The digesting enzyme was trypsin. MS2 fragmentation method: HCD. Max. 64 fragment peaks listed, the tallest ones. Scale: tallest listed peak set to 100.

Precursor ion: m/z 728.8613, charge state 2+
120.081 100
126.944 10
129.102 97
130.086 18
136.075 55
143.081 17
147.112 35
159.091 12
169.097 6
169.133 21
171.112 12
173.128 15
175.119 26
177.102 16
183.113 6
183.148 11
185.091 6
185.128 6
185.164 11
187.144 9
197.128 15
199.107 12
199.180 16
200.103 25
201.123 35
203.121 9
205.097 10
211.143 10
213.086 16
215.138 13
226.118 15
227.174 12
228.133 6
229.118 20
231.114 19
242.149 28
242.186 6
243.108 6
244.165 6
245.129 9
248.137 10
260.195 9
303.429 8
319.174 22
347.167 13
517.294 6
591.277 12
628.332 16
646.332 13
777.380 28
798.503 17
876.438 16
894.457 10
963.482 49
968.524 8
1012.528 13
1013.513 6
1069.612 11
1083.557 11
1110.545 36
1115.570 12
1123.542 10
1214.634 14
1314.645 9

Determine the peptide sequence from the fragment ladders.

Since the precursor at m/z 728.8613 has charge 2+, its neutral mass is 1455.708 Da.

The y ladder begins at 19.018 (water plus a proton) and is read from the C-terminus:
y1 147.112: +128.094 = K
y2 260.195: +113.083 = L/I
y4 517.294: +257.099 = possibly A + W, or C(+57.02) + P, or E + Q (order not shown)
y5 646.332: +129.038 = E
y6 777.380: +131.048 = M
y7 876.438: +99.058 = V
y8 963.482: +87.044 = S
y9 1110.545: +147.063 = F
y11 1314.645: +204.100 = possibly F + G (order not shown)
Last y ion to whole peptide (MH+): 142.07 = a mass that would fit A + A

b-ion series, N-terminus onward, starting at 1.007 (a proton):
b2 143.081: +142.074 = a mass that would fit A + A
b3 200.103: +57.022 = G
b4 347.167: +147.064 = F

What the steps support is [142.074]GFFSVME[257.099]LK; they leave the rest open. L stands for leucine or isoleucine, which have the same mass.

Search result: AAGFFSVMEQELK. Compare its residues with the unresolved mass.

142.074 Da is AA, whose residues add up to 142.074.
257.099 Da is QE, whose residues add up to 257.101.
Whole peptide: calculated 1455.707 Da, measured 1455.708.

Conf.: firm, 99%
Fragment assignments: 147.112 [y1]; 260.195 [y2]; 517.294 [y4]; 646.332 [y5]; 777.380 [y6]; 876.438 [y7]; 963.482 [y8]; 1110.545 [y9]; 1314.645 [y11]; 143.081 [b2]; 200.103 [b3]; 347.167 [b4]; 129.102 [y1-H2O]; 130.086 [y1-NH3]; 242.186 [y2-H2O]; 628.332 [y5-H2O]; 319.174 [a4]; 120.081 [immonium F]